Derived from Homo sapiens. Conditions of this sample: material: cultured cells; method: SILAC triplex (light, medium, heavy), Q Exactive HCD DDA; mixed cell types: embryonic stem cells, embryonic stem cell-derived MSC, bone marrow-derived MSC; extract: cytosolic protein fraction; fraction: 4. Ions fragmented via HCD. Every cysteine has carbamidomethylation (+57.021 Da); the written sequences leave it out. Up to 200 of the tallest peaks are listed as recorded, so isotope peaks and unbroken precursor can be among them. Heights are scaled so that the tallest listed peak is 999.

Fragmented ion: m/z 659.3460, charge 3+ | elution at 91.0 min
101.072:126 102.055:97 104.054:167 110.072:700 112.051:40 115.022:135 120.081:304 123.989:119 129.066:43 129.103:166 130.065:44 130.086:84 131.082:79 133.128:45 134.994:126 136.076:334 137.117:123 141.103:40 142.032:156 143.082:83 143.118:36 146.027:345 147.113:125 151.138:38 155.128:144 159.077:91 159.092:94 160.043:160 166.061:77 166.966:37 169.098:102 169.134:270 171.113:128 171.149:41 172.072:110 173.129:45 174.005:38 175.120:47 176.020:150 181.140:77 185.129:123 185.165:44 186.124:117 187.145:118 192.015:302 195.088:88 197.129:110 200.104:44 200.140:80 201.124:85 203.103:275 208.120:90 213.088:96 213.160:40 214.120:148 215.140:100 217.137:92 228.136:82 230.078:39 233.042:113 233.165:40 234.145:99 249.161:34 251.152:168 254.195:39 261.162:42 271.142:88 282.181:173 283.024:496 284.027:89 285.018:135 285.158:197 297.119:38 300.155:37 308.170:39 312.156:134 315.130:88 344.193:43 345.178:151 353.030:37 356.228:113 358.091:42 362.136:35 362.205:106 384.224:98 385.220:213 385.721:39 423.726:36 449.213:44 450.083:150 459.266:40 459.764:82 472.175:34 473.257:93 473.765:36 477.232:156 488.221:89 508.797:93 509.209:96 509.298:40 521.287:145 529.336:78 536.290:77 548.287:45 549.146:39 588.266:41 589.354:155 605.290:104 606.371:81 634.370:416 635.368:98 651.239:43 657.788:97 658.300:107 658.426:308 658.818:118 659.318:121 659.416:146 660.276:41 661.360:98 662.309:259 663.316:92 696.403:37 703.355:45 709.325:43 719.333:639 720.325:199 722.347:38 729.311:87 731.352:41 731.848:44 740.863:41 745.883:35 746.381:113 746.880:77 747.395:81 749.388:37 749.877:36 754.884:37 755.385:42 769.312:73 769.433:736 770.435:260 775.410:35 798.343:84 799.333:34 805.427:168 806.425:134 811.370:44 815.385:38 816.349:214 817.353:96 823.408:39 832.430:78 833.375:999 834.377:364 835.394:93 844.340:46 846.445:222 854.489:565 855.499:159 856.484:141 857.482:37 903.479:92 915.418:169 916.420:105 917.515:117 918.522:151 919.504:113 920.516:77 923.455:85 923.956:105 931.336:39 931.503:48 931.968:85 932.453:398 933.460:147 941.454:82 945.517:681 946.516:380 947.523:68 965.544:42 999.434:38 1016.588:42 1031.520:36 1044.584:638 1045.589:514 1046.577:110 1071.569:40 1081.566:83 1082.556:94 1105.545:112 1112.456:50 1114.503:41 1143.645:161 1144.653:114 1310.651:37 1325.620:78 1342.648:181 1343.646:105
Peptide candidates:
  LGNVIHPDVVVNGGQDQSK (99%)
PTMs: none
Monoisotopic mass: 1975.0123 Da
Error: +2.0 ppm
Share of listed intensity explained: 41%
Bond coverage: 16 of 18
Protein's organism: Homo sapiens
Assignments: Imm-Q (101.072); Imm-H (110.072); y1-H2O (129.103); y1-NH3 (130.086); a2 (143.118); y1 (147.113); b2 (171.113); y2 (234.145); int GNV (271.142); b3 (285.158); int PDV (312.156); y3-H2O (344.193); y3-NH3 (345.178); a4 (356.228); y3 (362.205); b4 (384.224); b8 2+ (423.726); int HPDV (449.213); b9 2+ (473.257); y4 (477.232); y5-NH3 (588.266); y5 (605.290); a6 (606.371); b6 (634.370); b6 isotope (635.368); y6 (662.309); y6 isotope (663.316); y7 (719.333); y14-H2O 2+ (731.352); y14-NH3 2+ (731.848); y8-NH3 (816.349); y8-NH3 isotope (817.353); y8 (833.375); y8 isotope (834.377); b8 (846.445); y9-NH3 (915.418); y9-NH3 isotope (916.420); y18-NH3 2+ (923.455); y18-NH3 2+ isotope (923.956); y18 2+ (931.968); y9 (932.453); y9 isotope (933.460); b9 (945.517); b9 isotope (946.516); b9 2nd isotope (947.523); a10 (1016.588); y10 (1031.520); b10 (1044.584); b10 isotope (1045.589); b11 (1143.645); b11 isotope (1144.653); y13-NH3 (1325.620); y13 (1342.648); y13 isotope (1343.646)